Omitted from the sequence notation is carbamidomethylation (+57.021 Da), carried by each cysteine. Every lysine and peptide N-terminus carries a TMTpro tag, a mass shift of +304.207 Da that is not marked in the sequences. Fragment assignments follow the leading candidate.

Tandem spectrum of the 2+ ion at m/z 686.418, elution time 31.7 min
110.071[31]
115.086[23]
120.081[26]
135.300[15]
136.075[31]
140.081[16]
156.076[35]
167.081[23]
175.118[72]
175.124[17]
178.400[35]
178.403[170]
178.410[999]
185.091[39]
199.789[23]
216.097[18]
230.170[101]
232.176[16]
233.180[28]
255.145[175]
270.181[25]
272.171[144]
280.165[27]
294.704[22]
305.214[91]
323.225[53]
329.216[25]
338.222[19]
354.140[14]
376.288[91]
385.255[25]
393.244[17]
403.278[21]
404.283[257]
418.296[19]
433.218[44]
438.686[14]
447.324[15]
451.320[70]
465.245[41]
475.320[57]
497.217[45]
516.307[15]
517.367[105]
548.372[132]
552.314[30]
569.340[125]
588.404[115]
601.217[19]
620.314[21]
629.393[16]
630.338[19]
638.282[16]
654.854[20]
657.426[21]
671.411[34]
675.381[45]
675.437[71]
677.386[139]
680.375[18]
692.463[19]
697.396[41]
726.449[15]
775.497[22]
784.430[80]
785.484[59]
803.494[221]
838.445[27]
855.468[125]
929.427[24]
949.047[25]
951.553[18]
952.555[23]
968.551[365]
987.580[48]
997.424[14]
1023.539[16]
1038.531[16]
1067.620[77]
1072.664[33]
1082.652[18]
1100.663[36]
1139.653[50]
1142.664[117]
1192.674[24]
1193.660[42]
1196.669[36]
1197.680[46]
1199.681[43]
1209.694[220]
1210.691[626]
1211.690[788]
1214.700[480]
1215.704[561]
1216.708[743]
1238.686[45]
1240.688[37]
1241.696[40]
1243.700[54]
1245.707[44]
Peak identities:
* 175.118 = y1 +R
* 272.171 = y2 +P
* 385.255 = y3 +I
* 569.340 = y5 +PS
* 697.396 = y6 +Q
* 784.430 = y7 +S
* 855.468 = y8 +A
* 968.551 = y9 +L
* 404.283 = b1 +V
* 517.367 = b2 +L
* 588.404 = b3 +A
* 675.437 = b4 +S
* 803.494 = b5 +Q
* 987.580 = b7 +PS
* 1100.663 = b8 +I
* 255.145 = y2-17
* 552.314 = y5-17
* 680.375 = y6-17
* 838.445 = y8-17
* 657.426 = b4-18
* 785.484 = b5-18
* 1082.652 = b8-18
* 376.288 = a1
* 775.497 = a5
* 1072.664 = a8
* 305.214 = whole tag
Sequence: VLASQPSIPR, very strong, 99%
Elemental formula: C55[13C]7H107N15[15N]2O17
Calculated monoisotopic mass: 1370.8206 Da
Matched intensity: 26%
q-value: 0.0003
Protein match: RalBP1-associated Eps domain-containing protein 1 (REPS1, Q96D71)
Protein positions: 730-739
Taxon: Homo sapiens
Precursor neutral mass: 1370.821 Da
Peptide ends: one end was not made by the enzyme
Residues whose order the peaks leave open: P6-S7

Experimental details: The specimen is from Homo sapiens. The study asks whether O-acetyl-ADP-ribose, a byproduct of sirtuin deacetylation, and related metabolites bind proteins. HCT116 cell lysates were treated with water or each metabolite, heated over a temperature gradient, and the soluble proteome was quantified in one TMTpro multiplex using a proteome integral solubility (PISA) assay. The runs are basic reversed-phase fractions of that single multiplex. The sample: strain: HCT116; material: cell lysate; extract: soluble fraction after 48-58 °C heat gradient; multiplexed treatments: water control, O-acetyl-ADP-ribose, ADP-ribose, nicotinamide, NAD, AMP (1 mM each). Proteins were subjected to digestion with trypsin. Fragment spectra were generated by HCD and measured on Orbitrap Fusion Lumos.